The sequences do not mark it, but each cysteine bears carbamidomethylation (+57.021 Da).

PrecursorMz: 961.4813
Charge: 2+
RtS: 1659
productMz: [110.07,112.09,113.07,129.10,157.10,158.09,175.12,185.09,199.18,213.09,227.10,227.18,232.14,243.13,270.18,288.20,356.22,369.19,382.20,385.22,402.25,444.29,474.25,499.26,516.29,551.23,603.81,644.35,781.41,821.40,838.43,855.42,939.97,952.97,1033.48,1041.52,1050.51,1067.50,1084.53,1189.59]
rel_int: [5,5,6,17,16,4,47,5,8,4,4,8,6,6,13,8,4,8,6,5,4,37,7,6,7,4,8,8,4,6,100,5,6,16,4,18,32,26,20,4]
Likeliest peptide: (carb)-LLETTDRPDGHQNNLR
Confidence: 99%
Mods: carbamylation on the N-terminus
Calculated mass: 1920.9402 Da
Precursor mass error: +4.1 ppm
Matched intensity: 78%
Bond coverage: 11 of 15
Neutral mass: 1920.948 Da
Order not fixed by the main ion series: E3-D6, P8-D9
Marked peaks:
  110.07 immonium H
  112.09 immonium R-NH3
  129.10 a1
  157.10 b1
  158.09 y1-NH3
  175.12 y1
  185.09 internal PD-CO
  213.09 internal PD
  243.13 internal LE
  270.18 b2
  288.20 y2
  369.19 internal DRP
  385.22 y3-NH3
  402.25 y3
  499.26 y4-NH3
  516.29 y4
  603.81 y10^2+
  644.35 y5
  781.41 y6
  821.40 y7-NH3
  838.43 y7
  855.42 b7-NH3
  952.97 prec-NH3^2+
  1033.48 y9-NH3
  1050.51 y9
  1067.50 b9-NH3
  1084.53 b9
  1189.59 y10-NH3

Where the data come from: Species of origin: Homo sapiens. Experimental condition: clinical group: histologically normal; time: adult; material: CD4+ T cells; extract: basic reversed-phase peptide fractionation; method: basic reversed-phase fractionation, LTQ Orbitrap Velos; fraction: 15. Proteolysis was carried out with trypsin. Fragmentation mode: HCD.